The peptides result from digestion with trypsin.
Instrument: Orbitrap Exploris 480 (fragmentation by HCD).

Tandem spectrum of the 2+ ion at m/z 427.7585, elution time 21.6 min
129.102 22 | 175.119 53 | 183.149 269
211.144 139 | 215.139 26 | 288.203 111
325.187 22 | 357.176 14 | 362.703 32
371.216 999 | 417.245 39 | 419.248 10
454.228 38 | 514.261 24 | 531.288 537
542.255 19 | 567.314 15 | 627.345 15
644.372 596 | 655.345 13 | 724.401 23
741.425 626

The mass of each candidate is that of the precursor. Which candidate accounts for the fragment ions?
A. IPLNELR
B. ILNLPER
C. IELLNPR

IPLNELR, labeled A. Matches among the b and y ions: 9 for A, 3 for B and 3 for C.

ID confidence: 0.99
Ion assignments:
mz,ion
175.12,y1+
183.15,a2+
211.14,b2+
288.20,y2+
325.19,internal PLN
357.18,internal LNE
362.70,y6-NH3++
371.22,y6++
417.25,y3+
419.25,p-NH3++
454.23,internal PLNE
514.26,y4-NH3+
531.29,y4+
567.31,b5+
627.35,y5-NH3+
644.37,y5+
724.40,y6-NH3+
741.43,y6+